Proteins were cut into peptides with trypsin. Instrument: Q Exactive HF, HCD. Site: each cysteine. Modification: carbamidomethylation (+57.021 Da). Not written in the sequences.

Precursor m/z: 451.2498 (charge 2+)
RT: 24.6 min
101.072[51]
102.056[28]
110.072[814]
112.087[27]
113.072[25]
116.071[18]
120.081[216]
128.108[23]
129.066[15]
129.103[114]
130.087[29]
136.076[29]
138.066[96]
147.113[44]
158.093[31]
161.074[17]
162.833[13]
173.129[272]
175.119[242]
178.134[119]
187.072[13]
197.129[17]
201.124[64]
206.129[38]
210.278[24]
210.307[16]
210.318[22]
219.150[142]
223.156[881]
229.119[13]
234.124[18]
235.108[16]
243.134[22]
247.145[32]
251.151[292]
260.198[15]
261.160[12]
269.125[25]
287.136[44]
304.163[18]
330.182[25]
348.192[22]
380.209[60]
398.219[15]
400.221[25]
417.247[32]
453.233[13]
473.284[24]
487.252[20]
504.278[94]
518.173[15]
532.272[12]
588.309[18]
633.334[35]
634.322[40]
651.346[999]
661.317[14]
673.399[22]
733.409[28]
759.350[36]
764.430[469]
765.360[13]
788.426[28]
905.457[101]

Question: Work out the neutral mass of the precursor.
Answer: Applying (m/z − 1.00728) × 2 yields 900.485 Da.

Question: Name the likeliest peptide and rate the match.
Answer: HIFSLER, 99%

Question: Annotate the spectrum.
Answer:
mz,ion
102.06,imm. E
110.07,imm. H
112.09,imm. R-NH3
120.08,imm. F
158.09,y1-NH3
173.13,internal SL-CO
175.12,y1
201.12,internal SL
223.16,a2
234.12,b4-H2O^2
235.11,internal FS
243.13,internal LE
251.15,b2
261.16,internal IF
287.14,y2-NH3
304.16,y2
330.18,internal IFS-H2O
348.19,internal IFS
380.21,b3-H2O
398.22,b3
400.22,y3-NH3
417.25,y3
487.25,y4-NH3
504.28,y4
633.33,y5-H2O
634.32,y5-NH3
651.35,y5
764.43,y6

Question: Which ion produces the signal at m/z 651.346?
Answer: Assignment for m/z 651.346: y5, i.e. the last 5 residues (FSLER), charge 1+.

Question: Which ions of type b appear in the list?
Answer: b2 and b3.